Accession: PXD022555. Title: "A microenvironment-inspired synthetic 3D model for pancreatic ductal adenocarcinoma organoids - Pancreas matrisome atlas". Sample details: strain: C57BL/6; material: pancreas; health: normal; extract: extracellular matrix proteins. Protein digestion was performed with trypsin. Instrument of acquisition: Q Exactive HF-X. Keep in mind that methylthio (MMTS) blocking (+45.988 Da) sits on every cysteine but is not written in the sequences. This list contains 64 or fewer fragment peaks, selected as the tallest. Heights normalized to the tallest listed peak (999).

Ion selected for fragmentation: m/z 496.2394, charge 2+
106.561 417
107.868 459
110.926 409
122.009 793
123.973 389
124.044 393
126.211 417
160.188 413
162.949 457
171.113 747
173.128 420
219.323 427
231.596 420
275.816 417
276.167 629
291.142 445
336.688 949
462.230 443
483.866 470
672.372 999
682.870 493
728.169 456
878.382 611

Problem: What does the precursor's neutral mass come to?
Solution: Multiplying (m/z − 1.00728) by 2 gives a neutral mass of 990.464 Da.

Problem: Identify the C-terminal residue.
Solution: Arginine, i.e. R.

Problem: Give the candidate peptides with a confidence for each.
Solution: LGCPLGETR 99%

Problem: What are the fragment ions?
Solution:
- 672.372: y6
- 336.688: y6++
- 171.113: b2
- 276.167: y2
- 878.382: y8
- 462.230: y4

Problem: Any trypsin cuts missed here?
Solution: No missed cleavages.